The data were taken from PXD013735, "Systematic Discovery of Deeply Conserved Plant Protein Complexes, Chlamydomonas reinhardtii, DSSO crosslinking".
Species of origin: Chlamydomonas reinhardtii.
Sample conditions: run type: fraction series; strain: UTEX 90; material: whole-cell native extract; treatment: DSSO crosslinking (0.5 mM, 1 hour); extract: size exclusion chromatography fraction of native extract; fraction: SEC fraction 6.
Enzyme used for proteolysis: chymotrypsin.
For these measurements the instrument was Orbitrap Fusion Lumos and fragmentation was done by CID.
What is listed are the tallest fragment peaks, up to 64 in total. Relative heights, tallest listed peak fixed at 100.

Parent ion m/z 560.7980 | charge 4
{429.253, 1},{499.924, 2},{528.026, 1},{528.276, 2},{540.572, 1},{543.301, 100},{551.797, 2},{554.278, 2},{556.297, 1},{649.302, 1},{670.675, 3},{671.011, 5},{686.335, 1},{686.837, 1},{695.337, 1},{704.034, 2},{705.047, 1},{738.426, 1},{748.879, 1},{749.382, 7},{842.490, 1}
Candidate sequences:
  ERERDFTPVTASIVDRHVL | 60%
  another sequence or form | 40%
Measured neutral mass: 2239.163 Da
Annotated peaks: y6 = 738.43; b5 = 686.34; b12^2 = 695.34; b17^3 = 670.68; b4-NH3 = 554.28; b12-NH3^2 = 686.84; precursor-H2O^4 = 556.30; b17^3+i = 671.01